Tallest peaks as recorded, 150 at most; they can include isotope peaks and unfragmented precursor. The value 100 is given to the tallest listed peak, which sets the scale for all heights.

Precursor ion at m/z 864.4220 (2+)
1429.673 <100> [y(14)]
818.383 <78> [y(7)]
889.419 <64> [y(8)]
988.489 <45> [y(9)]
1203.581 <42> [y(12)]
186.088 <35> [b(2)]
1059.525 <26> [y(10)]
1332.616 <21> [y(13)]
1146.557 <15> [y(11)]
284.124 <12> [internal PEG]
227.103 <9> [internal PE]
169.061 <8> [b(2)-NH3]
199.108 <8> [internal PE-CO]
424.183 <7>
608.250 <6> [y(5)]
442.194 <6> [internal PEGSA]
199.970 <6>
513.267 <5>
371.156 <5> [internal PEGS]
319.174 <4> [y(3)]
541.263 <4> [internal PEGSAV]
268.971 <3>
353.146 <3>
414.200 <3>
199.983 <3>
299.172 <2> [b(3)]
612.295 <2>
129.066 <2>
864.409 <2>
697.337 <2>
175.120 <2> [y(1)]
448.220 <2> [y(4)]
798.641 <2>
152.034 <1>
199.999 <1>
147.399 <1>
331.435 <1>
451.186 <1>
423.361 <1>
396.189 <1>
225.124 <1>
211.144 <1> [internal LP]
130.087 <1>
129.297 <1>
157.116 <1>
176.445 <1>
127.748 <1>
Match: GQLPEGSAVAPIC[+57.0215]EGSR - 99%
Calculated monoisotopic mass: 1726.8308 Da | Backbone bonds with an ion: 13 of 16 | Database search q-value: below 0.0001

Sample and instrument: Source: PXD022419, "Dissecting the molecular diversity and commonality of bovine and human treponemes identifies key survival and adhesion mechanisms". Sample conditions: organism: Treponema phagedenis; material: cell pellet. Protein cleavage by trypsin. Mass spectrometer used: Q Exactive.